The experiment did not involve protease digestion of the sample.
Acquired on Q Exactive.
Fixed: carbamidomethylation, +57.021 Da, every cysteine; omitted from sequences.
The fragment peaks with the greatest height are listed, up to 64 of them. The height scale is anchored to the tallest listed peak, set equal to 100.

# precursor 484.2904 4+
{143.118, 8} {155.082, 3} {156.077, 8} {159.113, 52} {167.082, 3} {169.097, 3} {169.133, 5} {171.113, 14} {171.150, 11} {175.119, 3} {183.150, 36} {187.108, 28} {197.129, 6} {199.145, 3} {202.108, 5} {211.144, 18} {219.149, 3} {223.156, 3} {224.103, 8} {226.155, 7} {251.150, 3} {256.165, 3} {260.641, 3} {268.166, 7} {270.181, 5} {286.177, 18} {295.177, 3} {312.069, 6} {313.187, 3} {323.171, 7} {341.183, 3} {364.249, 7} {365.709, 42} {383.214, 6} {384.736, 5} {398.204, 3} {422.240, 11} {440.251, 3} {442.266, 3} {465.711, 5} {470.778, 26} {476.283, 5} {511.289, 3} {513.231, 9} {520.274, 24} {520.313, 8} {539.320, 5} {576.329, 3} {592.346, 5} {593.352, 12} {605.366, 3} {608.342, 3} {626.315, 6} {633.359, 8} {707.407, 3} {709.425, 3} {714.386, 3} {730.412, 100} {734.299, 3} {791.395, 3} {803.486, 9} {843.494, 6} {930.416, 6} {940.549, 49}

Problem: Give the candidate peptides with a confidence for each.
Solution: SVVVGPSVVAVPLPLHRAH
Confidence: 99%
Other candidates: n/a

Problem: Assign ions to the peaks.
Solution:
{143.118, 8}[int. VA-CO] {155.082, 3}[int. GP] {156.077, 8}[y1] {159.113, 52}[a2] {167.082, 3}[none] {169.097, 3}[b2-H2O] {169.133, 5}[int. VP-CO] {171.113, 14}[int. VA] {171.150, 11}[int. VV-CO] {175.119, 3}[none] {183.150, 36}[int. PL-CO] {187.108, 28}[b2] {197.129, 6}[int. VP] {199.145, 3}[int. VV] {202.108, 5}[none] {211.144, 18}[int. PL] {219.149, 3}[none] {223.156, 3}[int. LH-CO] {224.103, 8}[none] {226.155, 7}[none] {251.150, 3}[int. LH] {256.165, 3}[int. VVG] {260.641, 3}[y4 2+] {268.166, 7}[b3-H2O] {270.181, 5}[int. VVA] {286.177, 18}[b3] {295.177, 3}[none] {312.069, 6}[none] {313.187, 3}[none] {323.171, 7}[none] {341.183, 3}[int. VGPS] {364.249, 7}[none] {365.709, 42}[y6 2+] {383.214, 6}[y3] {384.736, 5}[none] {398.204, 3}[none] {422.240, 11}[none] {440.251, 3}[none] {442.266, 3}[b5] {465.711, 5}[none] {470.778, 26}[y8 2+] {476.283, 5}[none] {511.289, 3}[none] {513.231, 9}[none] {520.274, 24}[y4] {520.313, 8}[y9 2+] {539.320, 5}[b6] {576.329, 3}[none] {592.346, 5}[none] {593.352, 12}[none] {605.366, 3}[y11 2+] {608.342, 3}[b7-H2O] {626.315, 6}[none] {633.359, 8}[y5] {707.407, 3}[b8-H2O] {709.425, 3}[none] {714.386, 3}[none] {730.412, 100}[y6] {734.299, 3}[none] {791.395, 3}[none] {803.486, 9}[none] {843.494, 6}[y7] {930.416, 6}[none] {940.549, 49}[y8]

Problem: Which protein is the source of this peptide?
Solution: Alpha-2-HS-glycoprotein (AHSG, P12763, Bos taurus), residues 290 to 308.

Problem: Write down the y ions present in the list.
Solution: y1, y3, y4, y5, y6, y7, y8, y9 and y11.

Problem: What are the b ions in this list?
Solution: b2, b3, b5 and b6.